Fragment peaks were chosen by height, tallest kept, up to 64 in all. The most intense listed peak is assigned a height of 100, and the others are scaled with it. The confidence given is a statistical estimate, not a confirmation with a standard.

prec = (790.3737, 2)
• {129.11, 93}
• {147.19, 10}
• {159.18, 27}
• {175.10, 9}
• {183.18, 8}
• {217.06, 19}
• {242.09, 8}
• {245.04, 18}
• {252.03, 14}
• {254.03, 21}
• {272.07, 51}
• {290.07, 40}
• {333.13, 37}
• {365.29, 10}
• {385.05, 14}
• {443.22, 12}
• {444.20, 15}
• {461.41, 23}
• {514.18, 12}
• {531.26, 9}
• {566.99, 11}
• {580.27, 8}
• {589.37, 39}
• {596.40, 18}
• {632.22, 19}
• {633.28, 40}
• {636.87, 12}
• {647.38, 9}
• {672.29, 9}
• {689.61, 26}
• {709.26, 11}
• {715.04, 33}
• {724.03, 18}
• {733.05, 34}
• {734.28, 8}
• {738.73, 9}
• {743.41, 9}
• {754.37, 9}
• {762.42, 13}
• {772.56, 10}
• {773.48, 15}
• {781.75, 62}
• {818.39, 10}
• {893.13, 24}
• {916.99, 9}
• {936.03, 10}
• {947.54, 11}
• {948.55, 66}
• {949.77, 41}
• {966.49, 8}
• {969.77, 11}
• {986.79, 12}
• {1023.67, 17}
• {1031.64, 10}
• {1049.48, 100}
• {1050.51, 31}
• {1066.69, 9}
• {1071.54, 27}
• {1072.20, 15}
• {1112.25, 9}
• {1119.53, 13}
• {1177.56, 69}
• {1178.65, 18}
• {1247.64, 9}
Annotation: 147.19: y1 +K, 333.13: y2 +W, 633.28: y5 +GDQ, 762.42: y6 +E, 948.55: y7 +W, 1049.48: y8 +T, 1177.56: y9 +K, 589.37: y9++, 689.61: y11++ +SL, 733.05: y12++ +S, 290.07: b3 +DSS, 531.26: b5 +LK, 632.22: b6 +T, 818.39: b7 +W, 947.54: b8 +E, 1119.53: b10 +GD, 1247.64: b11 +Q, 129.11: y1-H2O, 443.22: y3-H2O, 444.20: y3-NH3, 272.07: b3-H2O, 514.18: b5-NH3, 175.10: a2, 781.75: precursor-H2O++, 159.18: Imm-W, 1050.51: y8 13C, 1178.65: y9 13C
First choice: DSSLKTWEGDQWK (99%)
Chemical formula: C70H102N18O24; Mass error: +0.9 ppm; Backbone bonds with an ion: 11 of 12; Observed mass: 1578.733 Da; Residues the ladder does not order: G9-D10

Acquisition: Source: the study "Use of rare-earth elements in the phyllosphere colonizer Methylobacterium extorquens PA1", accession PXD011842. Sample source (organism): Methylorubrum extorquens PA1. Conditions of this sample: strain: PA1; material: bacterial cells; setting: in planta (Arabidopsis thaliana phyllosphere). The proteins underwent trypsin digestion. Instrument = Orbitrap Fusion; fragmentation = HCD. Fragment m/z values are accurate only to about 0.5.